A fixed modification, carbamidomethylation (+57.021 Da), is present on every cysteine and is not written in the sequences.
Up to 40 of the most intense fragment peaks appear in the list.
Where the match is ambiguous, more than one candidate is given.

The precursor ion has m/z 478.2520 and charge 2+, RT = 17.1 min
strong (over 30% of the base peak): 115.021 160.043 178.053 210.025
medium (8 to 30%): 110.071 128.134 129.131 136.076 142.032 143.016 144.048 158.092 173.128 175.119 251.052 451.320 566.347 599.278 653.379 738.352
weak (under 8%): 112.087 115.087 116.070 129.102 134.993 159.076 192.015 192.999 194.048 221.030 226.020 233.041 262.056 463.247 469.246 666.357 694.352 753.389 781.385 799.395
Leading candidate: SIRSSYSR (moderate)
Neutral mass: 954.489 Da
Annotated peaks: 112.087 [imm(R-NH3)], 136.076 [imm(Y)], 158.092 [y1-NH3], 173.128 [a2], 175.119 [y1], 469.246 [p-H2O²⁺], 599.278 [y5], 666.357 [a6], 694.352 [b6], 738.352 [y6-NH3], 753.389 [a7], 781.385 [b7]

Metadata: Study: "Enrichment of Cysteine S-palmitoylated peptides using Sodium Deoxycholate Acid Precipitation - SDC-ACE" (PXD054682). The study covers Acyrthosiphon pisum and Mus musculus. Sample conditions: material: tissue membrane protein fraction (pooled TMT mix of six tissues); tmt channels: kidney, heart, brain, liver, brown adipose tissue, white adipose tissue (2 replicates each), tissue mixture; extract: SDC-ACE enriched de-palmitoylated peptides; method: TMTpro labelling, high pH RP fractionation, Orbitrap Exploris 480, HCD; fraction: high pH fraction 01. Digestion of the proteins employed trypsin. Peptides were fragmented with HCD.